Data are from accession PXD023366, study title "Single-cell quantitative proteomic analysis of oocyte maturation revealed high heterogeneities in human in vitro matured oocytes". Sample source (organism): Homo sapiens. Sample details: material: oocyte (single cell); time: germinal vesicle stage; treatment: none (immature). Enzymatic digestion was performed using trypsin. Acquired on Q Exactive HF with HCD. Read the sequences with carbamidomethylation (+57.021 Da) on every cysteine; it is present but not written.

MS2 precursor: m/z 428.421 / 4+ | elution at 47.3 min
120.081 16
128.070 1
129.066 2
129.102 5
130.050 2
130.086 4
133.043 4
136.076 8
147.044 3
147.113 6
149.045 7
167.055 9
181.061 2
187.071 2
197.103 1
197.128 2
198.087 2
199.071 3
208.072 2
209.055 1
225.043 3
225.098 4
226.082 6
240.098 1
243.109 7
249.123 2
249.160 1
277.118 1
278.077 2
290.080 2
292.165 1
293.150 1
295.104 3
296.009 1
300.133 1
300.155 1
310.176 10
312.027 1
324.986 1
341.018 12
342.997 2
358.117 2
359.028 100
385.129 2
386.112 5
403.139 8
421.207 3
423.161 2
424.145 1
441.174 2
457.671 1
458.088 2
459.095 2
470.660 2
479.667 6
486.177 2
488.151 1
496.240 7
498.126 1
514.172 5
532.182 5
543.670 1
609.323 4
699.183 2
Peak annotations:
- y1 +K, 147.113
- y2 +Y, 310.176
- y4 +GE, 496.240
- y5 +L, 609.323
- b2 +QN, 243.109
- b3 +C, 403.139
- y1-H2O, 129.102
- y1-NH3, 130.086
- y2-H2O, 292.165
- y2-NH3, 293.150
- y3-H2O, 421.207
- b2-H2O, 225.098
- b2-NH3, 226.082
- b3-H2O, 385.129
- b3-NH3, 386.112
- internal LGE, 300.155
- imm F, 120.081
- imm C(cam), 133.043
- imm Y, 136.076
Putative IDs: {"QNCELFEQLGEYK with an iron(III) ion in place of three protons (+52.911 Da) (unlocalised)": "90%"}
Measured neutral mass: 1709.655 Da